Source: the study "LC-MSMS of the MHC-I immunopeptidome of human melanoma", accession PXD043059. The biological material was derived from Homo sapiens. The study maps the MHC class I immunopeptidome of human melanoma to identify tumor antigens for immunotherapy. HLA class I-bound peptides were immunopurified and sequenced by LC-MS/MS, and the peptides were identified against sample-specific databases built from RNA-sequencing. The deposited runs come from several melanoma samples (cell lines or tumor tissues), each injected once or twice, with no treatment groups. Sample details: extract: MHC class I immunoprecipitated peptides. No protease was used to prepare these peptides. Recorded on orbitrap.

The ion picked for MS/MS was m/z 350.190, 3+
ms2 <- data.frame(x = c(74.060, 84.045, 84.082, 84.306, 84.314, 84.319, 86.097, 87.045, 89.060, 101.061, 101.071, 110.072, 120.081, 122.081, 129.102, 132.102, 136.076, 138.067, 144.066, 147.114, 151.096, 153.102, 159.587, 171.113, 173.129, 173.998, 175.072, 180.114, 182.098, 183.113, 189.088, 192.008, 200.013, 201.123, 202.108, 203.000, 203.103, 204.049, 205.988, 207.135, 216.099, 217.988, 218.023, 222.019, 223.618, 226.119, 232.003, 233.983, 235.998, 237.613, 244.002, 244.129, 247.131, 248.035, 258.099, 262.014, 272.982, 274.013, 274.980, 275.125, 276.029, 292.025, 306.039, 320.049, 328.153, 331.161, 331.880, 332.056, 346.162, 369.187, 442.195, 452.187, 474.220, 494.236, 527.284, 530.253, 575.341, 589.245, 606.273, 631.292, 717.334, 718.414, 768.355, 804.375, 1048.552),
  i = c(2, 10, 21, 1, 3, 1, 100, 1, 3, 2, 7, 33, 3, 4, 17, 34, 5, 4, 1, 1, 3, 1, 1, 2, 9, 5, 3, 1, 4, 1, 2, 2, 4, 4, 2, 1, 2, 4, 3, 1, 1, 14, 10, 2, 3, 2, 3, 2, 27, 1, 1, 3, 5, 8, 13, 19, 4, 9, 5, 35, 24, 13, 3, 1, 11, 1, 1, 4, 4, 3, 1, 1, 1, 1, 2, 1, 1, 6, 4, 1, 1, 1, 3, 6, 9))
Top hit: HHAQDKSLL - almost certain
Explained intensity: 54% | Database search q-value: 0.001 | Order not fixed by the main ion series: none
Assigned peaks: immonium Q-NH3 at 84.05, immonium K-NH3 at 84.08, immonium L/I at 86.10, immonium Q at 101.07, immonium H at 110.07, y1 at 132.10, b2 2+ at 138.07, internal SL-CO at 173.13, internal SL-H2O at 183.11, internal SL at 201.12, b4 2+ at 237.61, internal DK at 244.13, a2 at 247.13, b2 at 275.13, b3-H2O at 328.15, internal DKS at 331.16, b3 at 346.16, internal HAQD at 452.19, b4 at 474.22, y5 at 575.34, b5 at 589.25, b6 at 717.33, b7 at 804.38, p at 1048.55